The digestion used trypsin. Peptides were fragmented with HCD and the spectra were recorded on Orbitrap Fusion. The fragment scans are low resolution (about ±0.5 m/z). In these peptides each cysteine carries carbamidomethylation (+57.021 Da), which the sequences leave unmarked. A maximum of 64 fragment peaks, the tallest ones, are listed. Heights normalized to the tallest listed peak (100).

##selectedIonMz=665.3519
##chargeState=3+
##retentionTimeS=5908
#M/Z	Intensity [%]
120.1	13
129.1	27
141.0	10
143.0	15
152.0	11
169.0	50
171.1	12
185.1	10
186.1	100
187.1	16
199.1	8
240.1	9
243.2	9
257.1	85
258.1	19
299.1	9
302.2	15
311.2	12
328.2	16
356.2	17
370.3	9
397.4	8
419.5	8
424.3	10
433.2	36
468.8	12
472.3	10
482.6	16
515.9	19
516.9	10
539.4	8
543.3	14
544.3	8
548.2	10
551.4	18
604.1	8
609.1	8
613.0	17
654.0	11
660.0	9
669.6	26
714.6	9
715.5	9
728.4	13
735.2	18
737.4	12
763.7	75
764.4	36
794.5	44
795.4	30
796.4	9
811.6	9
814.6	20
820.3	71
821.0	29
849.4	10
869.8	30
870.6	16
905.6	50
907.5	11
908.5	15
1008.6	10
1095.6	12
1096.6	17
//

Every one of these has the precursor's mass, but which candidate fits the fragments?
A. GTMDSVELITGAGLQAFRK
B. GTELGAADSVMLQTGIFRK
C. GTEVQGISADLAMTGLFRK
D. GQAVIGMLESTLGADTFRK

Candidate D, GQAVIGMLESTLGADTFRK. b and y ions that find a matching peak: 2 for A, 3 for B, 1 for C and 19 for D.

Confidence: secure
Ion assignments: 186.1 b2; 257.1 b3; 763.7 y14++; 820.3 y15++; 169.0 b2-NH3; 794.5 y7; 433.2 y3-NH3; 869.8 y16++; 129.1 y1-H2O or b3++; 669.6 y12++; 551.4 y4; 735.2 y13++; 613.0 y11++; 356.2 b4; 120.1 F immonium; 737.4 y6; 1095.6 y10; 907.5 y8; 1008.6 y9; 548.2 y10++; 240.1 b3-NH3